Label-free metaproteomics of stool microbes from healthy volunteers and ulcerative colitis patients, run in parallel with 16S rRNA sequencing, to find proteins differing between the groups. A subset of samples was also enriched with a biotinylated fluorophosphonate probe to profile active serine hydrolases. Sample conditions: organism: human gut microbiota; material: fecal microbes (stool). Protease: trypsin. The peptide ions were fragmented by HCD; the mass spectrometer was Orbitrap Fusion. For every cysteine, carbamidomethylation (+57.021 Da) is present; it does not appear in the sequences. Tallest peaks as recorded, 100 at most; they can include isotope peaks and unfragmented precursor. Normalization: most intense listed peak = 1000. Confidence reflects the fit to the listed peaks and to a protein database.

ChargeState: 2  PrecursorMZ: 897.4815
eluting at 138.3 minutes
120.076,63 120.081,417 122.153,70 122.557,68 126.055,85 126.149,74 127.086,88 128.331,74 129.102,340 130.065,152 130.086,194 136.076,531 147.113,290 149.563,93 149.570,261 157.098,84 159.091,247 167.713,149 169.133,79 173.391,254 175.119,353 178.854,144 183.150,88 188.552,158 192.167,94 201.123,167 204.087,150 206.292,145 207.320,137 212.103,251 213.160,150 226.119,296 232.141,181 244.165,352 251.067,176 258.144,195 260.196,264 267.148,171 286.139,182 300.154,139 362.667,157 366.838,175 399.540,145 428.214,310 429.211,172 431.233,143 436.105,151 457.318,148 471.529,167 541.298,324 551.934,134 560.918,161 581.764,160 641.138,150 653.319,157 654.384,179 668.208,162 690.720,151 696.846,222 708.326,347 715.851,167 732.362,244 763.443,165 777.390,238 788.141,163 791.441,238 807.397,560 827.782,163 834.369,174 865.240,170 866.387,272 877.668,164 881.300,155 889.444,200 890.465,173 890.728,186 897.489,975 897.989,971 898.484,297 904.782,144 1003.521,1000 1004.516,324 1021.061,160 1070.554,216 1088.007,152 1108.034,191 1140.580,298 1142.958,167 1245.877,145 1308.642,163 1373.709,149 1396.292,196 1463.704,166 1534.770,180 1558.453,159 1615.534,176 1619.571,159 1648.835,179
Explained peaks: 1003.52 -> y9, 120.08 -> F immonium, 129.10 -> y1-H2O, 541.30 -> b5, 1004.52 -> y9 isotope, 428.21 -> b4, 1140.58 -> y10, 147.11 -> y1, 260.20 -> y2, 732.36 -> b13²⁺, 791.44 -> b7, 696.85 -> b12²⁺, 889.44 -> y8-NH3, 130.09 -> y1-NH3, 1534.77 -> b14, 654.38 -> b6, 763.44 -> a7, 300.15 -> b3
Ranking:
1) ALDQLLHPNFDQAALK, confident, 99%
Modifications: none
Molecular formula: C81H128N22O24
Calculated mass: 1792.9472 Da
Bond coverage: 9 of 15
Precursor neutral mass: 1792.948 Da